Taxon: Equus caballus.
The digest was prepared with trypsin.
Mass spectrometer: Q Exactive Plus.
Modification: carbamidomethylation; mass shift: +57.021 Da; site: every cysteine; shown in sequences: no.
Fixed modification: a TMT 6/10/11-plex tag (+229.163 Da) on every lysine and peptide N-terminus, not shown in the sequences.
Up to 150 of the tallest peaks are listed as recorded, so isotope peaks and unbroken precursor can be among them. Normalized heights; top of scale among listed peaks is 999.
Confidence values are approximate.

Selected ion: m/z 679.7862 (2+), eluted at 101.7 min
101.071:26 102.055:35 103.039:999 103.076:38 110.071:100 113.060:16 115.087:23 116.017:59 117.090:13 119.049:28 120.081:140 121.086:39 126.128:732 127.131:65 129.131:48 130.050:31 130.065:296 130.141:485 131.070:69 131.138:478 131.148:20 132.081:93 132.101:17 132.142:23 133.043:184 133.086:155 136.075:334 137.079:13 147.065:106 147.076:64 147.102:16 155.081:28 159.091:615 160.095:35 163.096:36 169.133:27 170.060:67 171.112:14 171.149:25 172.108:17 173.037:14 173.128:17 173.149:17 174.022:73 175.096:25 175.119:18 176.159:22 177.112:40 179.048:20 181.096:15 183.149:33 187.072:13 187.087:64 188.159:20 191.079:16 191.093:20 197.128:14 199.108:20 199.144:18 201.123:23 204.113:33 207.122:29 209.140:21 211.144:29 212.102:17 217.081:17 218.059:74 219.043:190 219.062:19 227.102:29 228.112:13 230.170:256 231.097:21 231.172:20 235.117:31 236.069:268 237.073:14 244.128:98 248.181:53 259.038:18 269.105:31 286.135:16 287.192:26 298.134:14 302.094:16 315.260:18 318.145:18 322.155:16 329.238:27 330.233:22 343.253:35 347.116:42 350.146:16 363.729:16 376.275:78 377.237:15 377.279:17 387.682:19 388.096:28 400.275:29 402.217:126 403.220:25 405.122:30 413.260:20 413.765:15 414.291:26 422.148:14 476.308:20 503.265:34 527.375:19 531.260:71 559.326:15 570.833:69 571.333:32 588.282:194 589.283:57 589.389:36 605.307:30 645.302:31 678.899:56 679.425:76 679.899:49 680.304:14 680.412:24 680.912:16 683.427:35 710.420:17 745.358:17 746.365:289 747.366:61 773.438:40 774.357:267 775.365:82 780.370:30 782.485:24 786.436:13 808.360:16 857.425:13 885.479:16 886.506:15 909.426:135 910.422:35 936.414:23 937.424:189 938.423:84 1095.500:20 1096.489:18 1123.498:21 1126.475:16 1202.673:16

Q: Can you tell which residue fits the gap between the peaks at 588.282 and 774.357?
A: Gap of 186.075 observed, consistent with residue mass 186.079 for tryptophan (W).

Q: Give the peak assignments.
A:
- 236.069: y2 +CG
- 422.148: y3 +W
- 287.192: b1 +G
- 402.217: b2 +D
- 531.260: b3 +E
- 588.282: b4 +G
- 774.357: b5 +W
- 937.424: b6 +Y
- 1123.498: b7 +W
- 218.059: y2-H2O
- 503.265: a3
- 746.365: a5
- 909.426: a6
- 1095.500: a7
- 102.055: imm E
- 133.043: imm C(cam)
- 136.075: imm Y
- 159.091: imm W
- 230.170: whole tag
- 126.128: reporter ion
- 127.131: reporter ion
- 129.131: reporter ion
- 130.141: reporter ion
- 131.138: reporter ion
- 131.148: reporter ion
- 137.079: imm Y M+1
- 160.095: imm W M+1
- 219.062: y2-H2O M+1
- 231.172: whole tag M+1
- 237.073: y2 M+1
- 403.220: b2 M+1
- 589.283: b4 M+1
- 747.366: a5 M+1
- 775.365: b5 M+1
- 910.422: a6 M+1
- 938.423: b6 M+1

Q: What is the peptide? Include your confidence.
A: GDEGWYWCG [very high]

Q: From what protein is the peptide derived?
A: Polymeric immunoglobulin receptor (PIGR, A0A9L0T780), residues 639 to 647.

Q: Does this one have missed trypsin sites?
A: No site was missed.

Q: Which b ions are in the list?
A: b1, b2, b3, b4, b5, b6 and b7.